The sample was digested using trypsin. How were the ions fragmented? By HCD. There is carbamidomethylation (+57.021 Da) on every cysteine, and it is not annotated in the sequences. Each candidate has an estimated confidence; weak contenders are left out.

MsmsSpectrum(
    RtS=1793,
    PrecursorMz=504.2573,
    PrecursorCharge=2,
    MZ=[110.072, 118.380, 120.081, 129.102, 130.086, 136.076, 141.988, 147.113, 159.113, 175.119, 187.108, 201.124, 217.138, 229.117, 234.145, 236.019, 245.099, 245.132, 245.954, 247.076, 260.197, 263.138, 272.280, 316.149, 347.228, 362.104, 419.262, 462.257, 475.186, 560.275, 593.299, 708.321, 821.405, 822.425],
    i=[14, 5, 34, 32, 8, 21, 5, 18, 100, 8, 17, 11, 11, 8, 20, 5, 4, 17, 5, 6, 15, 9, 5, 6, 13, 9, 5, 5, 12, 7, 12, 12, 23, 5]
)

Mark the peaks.
147.11 y1+, 234.15 y2+, 347.23 y3+, 462.26 y4+, 593.30 y5+, 708.32 y6+, 821.41 y7+, 187.11 b2+, 129.10 y1-H2O+, 130.09 y1-NH3+, 159.11 a2+, 201.12 int IS, 229.12 int LD, 247.08 int DM, 316.15 int DIS, 362.10 int DMD, 475.19 int LDMD

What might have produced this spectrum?
SVLDMDISK 0.99